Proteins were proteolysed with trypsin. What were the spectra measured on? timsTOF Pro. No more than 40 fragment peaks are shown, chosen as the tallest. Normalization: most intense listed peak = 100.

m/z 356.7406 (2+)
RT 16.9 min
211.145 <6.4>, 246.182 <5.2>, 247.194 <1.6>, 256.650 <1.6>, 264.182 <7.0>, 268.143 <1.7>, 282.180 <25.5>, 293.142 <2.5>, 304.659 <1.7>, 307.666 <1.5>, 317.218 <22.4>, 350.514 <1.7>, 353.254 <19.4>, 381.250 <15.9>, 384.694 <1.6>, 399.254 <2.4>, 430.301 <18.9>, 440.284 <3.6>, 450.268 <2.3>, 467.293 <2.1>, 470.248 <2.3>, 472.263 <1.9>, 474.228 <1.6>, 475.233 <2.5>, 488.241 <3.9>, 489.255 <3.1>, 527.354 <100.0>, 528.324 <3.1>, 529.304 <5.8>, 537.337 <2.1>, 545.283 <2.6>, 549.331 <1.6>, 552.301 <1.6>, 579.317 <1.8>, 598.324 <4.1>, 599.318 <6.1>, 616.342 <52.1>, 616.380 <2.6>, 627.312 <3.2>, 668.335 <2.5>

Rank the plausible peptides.
GKPIAVK
Estimated probability: 95%
Other candidates: n/a

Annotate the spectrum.
527.354 y5, 282.180 PIA internal, 317.218 y3, 430.301 y4, 381.250 PIAV internal, 264.182 y5²⁺, 211.145 PI internal, 246.182 y2, 450.268 b5-NH3, 467.293 b5, 549.331 b6-NH3

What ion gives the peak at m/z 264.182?
What appears at m/z 264.182 is y5²⁺, namely the last 5 residues (PIAVK), charge 2+.

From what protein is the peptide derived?
DUF4270 domain-containing protein (E1J06_08675, A0AAX2R3G6), residues 151 to 157 (shared; other genes: 6).

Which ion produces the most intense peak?
That's y5 at m/z 527.354, in other words the last 5 residues (PIAVK), charge 1+.